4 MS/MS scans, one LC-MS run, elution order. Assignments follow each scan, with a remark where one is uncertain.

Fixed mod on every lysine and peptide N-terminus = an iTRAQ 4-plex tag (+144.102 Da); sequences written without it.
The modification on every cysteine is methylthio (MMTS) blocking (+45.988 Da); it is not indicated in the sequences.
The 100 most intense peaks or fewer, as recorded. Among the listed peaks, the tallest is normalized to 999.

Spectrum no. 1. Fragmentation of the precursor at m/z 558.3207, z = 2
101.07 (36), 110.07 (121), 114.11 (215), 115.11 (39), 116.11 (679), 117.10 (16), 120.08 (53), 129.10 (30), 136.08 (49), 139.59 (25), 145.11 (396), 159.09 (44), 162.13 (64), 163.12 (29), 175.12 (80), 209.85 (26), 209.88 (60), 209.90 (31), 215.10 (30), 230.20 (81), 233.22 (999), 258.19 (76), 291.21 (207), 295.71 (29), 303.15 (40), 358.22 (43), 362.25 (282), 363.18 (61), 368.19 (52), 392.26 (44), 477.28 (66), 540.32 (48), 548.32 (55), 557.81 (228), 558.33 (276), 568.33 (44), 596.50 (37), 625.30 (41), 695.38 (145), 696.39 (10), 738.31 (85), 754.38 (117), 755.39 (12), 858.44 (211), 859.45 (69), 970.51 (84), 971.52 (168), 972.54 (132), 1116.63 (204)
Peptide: IYFADAK
Confidence in the match: 95%
PTMs: only the fixed ones
Error: +0.2 ppm
Ion assignments: y1 = 291.21 | y2 = 362.25 | y3 = 477.28 | y4 = 548.32 | y5 = 695.38 | y6 = 858.44 | b1 = 258.19 | b3 = 568.33 | b5 = 754.38 | a1 = 230.20 | a3 = 540.32 | immonium F = 120.08 | immonium Y = 136.08 | whole tag = 145.11 | reporter = 114.11 | reporter = 115.11 | reporter = 116.11 | reporter = 117.10 | y5 13C = 696.39 | b5 13C = 755.39 | y6 13C = 859.45

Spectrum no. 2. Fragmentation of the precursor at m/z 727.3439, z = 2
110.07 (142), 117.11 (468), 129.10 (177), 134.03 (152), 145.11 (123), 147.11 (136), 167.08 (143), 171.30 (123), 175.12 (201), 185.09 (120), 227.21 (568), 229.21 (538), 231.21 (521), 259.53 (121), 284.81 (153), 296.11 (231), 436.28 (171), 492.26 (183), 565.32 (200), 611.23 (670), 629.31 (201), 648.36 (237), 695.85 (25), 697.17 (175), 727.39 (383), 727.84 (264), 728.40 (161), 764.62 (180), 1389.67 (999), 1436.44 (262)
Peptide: no reliable match

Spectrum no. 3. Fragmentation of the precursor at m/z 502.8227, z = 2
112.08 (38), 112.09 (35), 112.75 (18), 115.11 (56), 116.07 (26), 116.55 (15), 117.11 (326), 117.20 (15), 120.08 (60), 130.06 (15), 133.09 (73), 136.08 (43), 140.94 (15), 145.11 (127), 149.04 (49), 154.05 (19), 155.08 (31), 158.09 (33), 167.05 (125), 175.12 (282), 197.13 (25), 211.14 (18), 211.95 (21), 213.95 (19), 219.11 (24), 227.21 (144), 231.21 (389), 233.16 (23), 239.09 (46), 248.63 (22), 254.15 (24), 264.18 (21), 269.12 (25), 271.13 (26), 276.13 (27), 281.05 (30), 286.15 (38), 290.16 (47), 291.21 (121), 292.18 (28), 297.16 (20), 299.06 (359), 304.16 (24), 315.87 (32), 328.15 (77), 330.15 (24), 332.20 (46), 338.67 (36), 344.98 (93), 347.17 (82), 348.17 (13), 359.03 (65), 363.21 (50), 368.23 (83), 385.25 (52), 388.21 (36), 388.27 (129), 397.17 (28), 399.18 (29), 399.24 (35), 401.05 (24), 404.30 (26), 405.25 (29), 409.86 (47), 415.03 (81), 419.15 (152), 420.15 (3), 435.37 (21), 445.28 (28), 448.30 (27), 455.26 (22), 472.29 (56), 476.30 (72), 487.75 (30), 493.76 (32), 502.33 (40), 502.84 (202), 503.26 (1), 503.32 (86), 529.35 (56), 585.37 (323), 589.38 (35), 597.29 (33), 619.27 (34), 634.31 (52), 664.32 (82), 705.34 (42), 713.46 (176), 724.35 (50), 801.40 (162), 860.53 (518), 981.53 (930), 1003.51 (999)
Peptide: FAILLQR
Confidence in the match: 30%
Next best: another sequence or form (70%)
Ion assignments: y1 = 175.12 | y4 = 529.35 | y6 = 713.46 | b1 = 292.18 | b2 = 363.21 | b3 = 476.30 | b4 = 589.38 | y1-NH3 = 158.09 | y2-NH3 = 286.15 | y3-NH3 = 399.24 | a1 = 264.18 | a3 = 448.30 | immonium R-NH3 = 112.09 | immonium F = 120.08 | whole tag = 145.11 | reporter = 115.11 | reporter = 117.11

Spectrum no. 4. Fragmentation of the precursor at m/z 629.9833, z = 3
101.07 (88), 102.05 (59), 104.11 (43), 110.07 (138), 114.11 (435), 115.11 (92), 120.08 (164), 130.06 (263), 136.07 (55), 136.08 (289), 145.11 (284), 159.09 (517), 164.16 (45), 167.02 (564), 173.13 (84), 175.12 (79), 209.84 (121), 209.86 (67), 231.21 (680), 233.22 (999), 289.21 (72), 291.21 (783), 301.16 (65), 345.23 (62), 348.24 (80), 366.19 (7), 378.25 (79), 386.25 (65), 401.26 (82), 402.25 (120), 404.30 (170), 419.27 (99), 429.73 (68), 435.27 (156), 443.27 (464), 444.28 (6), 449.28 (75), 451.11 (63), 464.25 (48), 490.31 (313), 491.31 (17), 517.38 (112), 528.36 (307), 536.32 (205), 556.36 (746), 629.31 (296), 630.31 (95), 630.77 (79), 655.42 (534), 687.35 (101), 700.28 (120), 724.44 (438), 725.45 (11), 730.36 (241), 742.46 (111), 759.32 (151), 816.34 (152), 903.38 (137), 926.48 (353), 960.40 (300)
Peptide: no reliable match

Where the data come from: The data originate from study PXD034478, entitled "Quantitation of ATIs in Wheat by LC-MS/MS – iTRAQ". Species in the dataset: Triticum aestivum and Triticum turgidum subsp. durum. Amylase/trypsin inhibitors (ATIs) were silenced in common wheat (Bobwhite, by RNAi) and durum wheat (Svevo, by CRISPR-Cas9 editing), and controls and silenced lines were compared by several LC-MS/MS quantitation approaches. In this iTRAQ dataset each durum or common wheat repetition combined the control cultivar (two channels) and one silenced line (two channels) in a 4-plex, fractionated into 12 high-pH fractions. Flour extracted with 50% 1-propanol/Tris/DTT (total extractable protein), acetone precipitation, trypsin digestion, iTRAQ 4-plex labelling, high-pH RP fractionation into 12 fractions, nanoLC on PepMap C18 with Q Exactive HF DDA. Proteins were proteolysed with trypsin. The measurements were made on Q Exactive HF.